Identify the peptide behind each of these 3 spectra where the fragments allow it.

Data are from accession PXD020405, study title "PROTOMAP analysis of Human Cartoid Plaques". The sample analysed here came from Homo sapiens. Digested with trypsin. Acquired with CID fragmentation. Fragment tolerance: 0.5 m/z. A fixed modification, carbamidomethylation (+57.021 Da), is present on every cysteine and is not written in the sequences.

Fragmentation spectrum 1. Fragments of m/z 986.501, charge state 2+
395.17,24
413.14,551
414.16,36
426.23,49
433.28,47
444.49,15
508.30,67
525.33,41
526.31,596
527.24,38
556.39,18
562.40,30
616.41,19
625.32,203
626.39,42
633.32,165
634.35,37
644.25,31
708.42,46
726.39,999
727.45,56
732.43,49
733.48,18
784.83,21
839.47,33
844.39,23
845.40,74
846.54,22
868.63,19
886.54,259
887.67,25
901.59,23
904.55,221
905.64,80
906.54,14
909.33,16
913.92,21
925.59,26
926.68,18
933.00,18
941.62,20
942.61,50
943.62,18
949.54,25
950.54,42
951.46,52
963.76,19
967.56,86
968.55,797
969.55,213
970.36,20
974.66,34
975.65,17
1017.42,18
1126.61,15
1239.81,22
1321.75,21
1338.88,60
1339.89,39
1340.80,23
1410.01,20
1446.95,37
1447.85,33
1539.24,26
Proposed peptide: AVILQGSNDVELVAEGNSR picked at isotope +1 85%
Stretches of unproven order: V2-I3, L4-Q5, G6-V10, G16-R19
Peak identities:
433.28	y4
508.30	b5-NH3
525.33	b5
562.40	y5
633.32	y6
634.35	y6 iso1
732.43	y7
733.48	y7 iso1
844.39	y16²⁺
845.40	y8
846.54	y8 iso1
950.54	y18²⁺
974.66	y9
975.65	y9 iso1
1126.61	b11
1239.81	b12
1321.75	b13-NH3
1338.88	b13
1339.89	b13 iso1

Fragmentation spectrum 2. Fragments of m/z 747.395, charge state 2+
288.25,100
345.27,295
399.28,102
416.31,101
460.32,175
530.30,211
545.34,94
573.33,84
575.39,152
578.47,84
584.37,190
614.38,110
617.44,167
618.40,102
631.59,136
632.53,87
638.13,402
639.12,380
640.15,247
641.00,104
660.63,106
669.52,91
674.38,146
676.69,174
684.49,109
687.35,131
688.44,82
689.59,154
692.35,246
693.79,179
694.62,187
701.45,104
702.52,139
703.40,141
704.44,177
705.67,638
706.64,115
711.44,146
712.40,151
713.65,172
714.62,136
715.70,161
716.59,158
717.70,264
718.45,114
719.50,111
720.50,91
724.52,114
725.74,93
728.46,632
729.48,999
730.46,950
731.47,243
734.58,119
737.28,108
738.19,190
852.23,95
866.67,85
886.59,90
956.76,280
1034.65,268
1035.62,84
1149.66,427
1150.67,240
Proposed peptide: RAVVVHAGEDDLGR 98%
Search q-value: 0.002 | Stretches of unproven order: A2-V3, V4-G8, L12-R14
Peak identities:
345.27	y3
460.32	y4
575.39	y5
584.37	y11²⁺
669.52	y13²⁺
687.35	y6-NH3
704.44	y6
1034.65	b10
1035.62	b10 iso1
1149.66	b11

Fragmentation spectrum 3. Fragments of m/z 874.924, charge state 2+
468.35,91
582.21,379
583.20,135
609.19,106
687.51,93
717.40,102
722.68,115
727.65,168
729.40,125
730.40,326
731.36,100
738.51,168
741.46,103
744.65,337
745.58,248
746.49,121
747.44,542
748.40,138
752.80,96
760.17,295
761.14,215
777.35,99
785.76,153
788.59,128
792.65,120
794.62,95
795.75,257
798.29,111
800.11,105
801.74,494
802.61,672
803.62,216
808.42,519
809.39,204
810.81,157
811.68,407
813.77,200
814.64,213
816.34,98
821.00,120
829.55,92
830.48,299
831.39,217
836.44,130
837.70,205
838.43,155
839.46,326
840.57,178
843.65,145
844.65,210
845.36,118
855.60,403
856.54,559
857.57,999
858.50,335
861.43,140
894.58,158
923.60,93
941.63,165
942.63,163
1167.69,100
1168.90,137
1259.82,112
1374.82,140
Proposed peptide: HMQANPEPPKKN[Deamidated]NDK 50%; HMQANPEPPKKNN[Deamidated]DK 15%
The site of the modification is ambiguous.
Peak identities for the leading candidate:
468.35	b4
582.21	b5
583.20	b5 iso1
729.40	y6-H2O
744.65	b13²⁺
747.44	y6
748.40	y6 iso1
808.42	b7
809.39	b7 iso1
844.65	y7
941.63	y8
1167.69	y10